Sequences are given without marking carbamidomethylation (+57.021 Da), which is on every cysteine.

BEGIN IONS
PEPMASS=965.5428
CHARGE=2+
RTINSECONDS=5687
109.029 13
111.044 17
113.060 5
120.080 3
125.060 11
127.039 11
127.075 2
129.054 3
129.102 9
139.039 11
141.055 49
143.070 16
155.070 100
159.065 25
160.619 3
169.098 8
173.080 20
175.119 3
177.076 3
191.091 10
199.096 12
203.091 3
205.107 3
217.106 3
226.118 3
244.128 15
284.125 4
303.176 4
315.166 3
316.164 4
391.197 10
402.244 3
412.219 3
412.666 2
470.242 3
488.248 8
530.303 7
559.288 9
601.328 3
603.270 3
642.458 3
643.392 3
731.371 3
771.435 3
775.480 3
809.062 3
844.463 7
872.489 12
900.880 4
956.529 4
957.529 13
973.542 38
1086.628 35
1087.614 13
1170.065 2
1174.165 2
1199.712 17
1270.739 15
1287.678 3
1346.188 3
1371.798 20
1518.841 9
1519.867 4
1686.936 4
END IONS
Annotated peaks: 120.080 -> Imm-F, 175.119 -> y1, 226.118 -> b2-H2O, 244.128 -> b2, 284.125 -> DPA internal, 303.176 -> y2, 316.164 -> PAF internal, 391.197 -> AFTA internal, 402.244 -> y3, 412.219 -> b4, 488.248 -> PAFTA internal, 530.303 -> y4, 559.288 -> b5, 643.392 -> y5, 731.371 -> b7, 771.435 -> y6, 844.463 -> b8, 872.489 -> y7, 956.529 -> prec-H2O++, 957.529 -> b9, 973.542 -> y8, 1086.628 -> y9, 1199.712 -> y10, 1270.739 -> y11, 1287.678 -> b12, 1371.798 -> y12, 1518.841 -> y13, 1686.936 -> y15
Best match: KDPAFTALLTTQLQVQR
Match confidence: very strong
Molecular formula: C86H144N24O26
Mass error: +1.4 ppm
Bonds covered: 14 of 16
From protein: Cysteine-rich secretory protein 2 (CRISP2, P16562)
Protein positions: 22-38
Taxon: Homo sapiens
Neutral mass: 1929.071 Da
Residues whose order the peaks leave open: K1-D2, P3-A4

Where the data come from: The sample originates from Homo sapiens. Peptides were fragmented with HCD.